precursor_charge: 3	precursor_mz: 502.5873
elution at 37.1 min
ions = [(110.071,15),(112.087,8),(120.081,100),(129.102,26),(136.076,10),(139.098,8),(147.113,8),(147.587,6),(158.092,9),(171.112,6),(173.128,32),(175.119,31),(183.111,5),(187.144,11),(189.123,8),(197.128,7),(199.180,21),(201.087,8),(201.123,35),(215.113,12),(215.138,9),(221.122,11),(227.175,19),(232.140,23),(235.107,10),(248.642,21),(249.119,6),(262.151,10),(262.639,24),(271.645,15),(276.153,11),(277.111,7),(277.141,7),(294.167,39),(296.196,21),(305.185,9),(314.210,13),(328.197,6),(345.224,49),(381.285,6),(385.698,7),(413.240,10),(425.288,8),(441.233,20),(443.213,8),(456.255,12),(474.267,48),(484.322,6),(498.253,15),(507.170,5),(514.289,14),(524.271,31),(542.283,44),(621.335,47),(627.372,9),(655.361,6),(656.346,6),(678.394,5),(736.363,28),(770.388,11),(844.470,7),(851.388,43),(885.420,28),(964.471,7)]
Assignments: y1 +R (175.12), y2 +G (232.14), y3 +I (345.22), y4 +E (474.27), y5 +F (621.34), y6 +D (736.36), y7 +D (851.39), y8 +I (964.47), b2 +RH (294.17), b2++ (147.59), b3 +F (441.23), b3++ (221.12), b4 +T (542.28), b4++ (271.65), b5 +I (655.36), b6 +D (770.39), b6++ (385.70), b7 +D (885.42), b7++ (443.21), y1-NH3 (158.09), y2-NH3 (215.11), y3-NH3 (328.20), y4-H2O (456.26), b2-H2O (276.15), b2-NH3 (277.14), b4-H2O (524.27), b4-H2O++ (262.64), a3 (413.24), a4 (514.29), a5 (627.37), int IG (171.11), int TI-CO (187.14), int TI-H2O (197.13), int TI (215.14), int DDFE (507.17), Imm-H (110.07), Imm-R-NH3 (112.09), Imm-F (120.08)
Peptide: RHFTIDDFEIGR 99%
PTMs: none; Chemical formula: C67H100N20O20; Monoisotopic mass: 1504.7423 Da; Precursor mass error: -1.5 ppm; Matched intensity: 70%; Bond coverage: 10 of 11; Measured neutral mass: 1504.740 Da; Order not fixed by the main ion series: R1-H2

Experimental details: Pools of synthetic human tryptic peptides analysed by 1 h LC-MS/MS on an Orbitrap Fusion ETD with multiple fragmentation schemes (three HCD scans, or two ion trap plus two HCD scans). Experimental condition: run type: standard. Fragmentation mode: HCD. Origin: chemical peptide synthesis.